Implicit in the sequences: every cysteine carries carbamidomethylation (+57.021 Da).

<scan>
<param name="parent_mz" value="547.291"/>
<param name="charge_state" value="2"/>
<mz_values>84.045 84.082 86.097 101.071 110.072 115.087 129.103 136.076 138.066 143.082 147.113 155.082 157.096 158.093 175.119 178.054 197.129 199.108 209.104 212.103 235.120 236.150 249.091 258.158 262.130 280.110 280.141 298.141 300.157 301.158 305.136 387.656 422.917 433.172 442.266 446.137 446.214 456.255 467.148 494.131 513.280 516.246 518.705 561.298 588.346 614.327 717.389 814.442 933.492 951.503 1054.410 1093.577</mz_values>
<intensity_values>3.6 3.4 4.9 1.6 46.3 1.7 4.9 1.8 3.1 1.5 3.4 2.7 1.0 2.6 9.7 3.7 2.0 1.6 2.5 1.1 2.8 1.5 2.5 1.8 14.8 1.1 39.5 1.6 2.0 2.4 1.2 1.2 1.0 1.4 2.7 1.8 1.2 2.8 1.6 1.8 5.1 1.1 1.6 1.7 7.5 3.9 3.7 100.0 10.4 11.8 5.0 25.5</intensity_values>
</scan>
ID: AAHPEATLQR - 0.99
Calculated mass: 1092.5676 Da
Explained intensity: 80%
Source protein: tRNA 5-methylaminomethyl-2-thiouridine biosynthesis bifunctional protein MnmC (mnmC, A0AB37VNQ2)
Protein positions: 85-94
Organism: Enterobacter cloacae
Precursor neutral mass: 1092.567 Da
Residues the ladder does not order: A6-Q9
Peak labels:
  84.045 imm(E-18)
  86.097 imm(L/I)
  101.071 imm(Q)
  110.072 imm(H)
  115.087 a2
  143.082 b2
  158.093 y1-17
  175.119 y1
  209.104 internal AH
  235.120 internal HP
  262.130 b3-18
  280.141 b3
  298.141 internal PEA
  588.346 y5
  717.389 y6
  814.442 y7
  933.492 y8-18
  951.503 y8
  1093.577 precursor

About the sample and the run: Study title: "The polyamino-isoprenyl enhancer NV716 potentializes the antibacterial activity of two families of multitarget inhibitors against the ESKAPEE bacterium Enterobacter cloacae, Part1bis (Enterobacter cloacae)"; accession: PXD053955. organism=Enterobacter cloacae. Conditions of this sample: strain: ATCC 23355; material: cell lysate; extract: streptavidin enrichment of click-labelled proteins. Enzymatic digestion was performed using trypsin. Instrument = Q Exactive Plus. Fragment peaks have been charge-reduced to 1+ wherever their charge could be determined.